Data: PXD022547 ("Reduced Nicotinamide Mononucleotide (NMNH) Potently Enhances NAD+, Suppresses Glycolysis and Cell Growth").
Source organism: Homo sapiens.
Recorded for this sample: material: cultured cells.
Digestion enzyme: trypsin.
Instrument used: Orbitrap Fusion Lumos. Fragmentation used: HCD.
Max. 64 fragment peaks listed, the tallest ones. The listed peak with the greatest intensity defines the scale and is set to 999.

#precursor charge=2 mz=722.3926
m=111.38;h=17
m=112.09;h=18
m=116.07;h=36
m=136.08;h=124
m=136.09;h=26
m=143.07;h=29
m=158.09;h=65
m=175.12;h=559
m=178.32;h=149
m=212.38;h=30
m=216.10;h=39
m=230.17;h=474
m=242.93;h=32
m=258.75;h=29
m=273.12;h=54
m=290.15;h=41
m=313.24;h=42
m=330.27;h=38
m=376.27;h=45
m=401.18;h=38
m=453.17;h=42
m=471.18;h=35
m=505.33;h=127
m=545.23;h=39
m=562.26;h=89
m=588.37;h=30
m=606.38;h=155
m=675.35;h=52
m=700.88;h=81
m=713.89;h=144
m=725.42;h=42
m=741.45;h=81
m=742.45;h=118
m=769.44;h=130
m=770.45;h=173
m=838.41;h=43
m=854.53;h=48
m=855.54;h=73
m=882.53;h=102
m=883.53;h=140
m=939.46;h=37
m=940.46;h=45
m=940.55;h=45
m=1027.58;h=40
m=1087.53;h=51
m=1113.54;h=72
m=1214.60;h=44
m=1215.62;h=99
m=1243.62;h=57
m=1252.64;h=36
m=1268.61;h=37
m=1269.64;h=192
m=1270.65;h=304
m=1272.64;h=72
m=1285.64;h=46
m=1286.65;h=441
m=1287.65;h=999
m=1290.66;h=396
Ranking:
#1 K[+229.1629]FTYLGSQDR - low
#2 [+229.1629]-KFTYLGSQDR - low
The site of the modification is ambiguous.
Precursor neutral mass: 1442.771 Da
Explained peaks, taking the likeliest candidate:
- 112.09: imm. R-NH3
- 136.08: imm. Y
- 158.09: y1-NH3
- 175.12: y1
- 230.17: tag ion
- 273.12: y2-NH3
- 290.15: y2
- 330.27: a1
- 401.18: y3-NH3
- 505.33: b2
- 545.23: y5-NH3
- 562.26: y5
- 588.37: b3-H2O
- 606.38: b3
- 675.35: y6
- 741.45: a4
- 769.44: b4
- 838.41: y7
- 882.53: b5
- 939.46: y8
- 1252.64: b9-NH3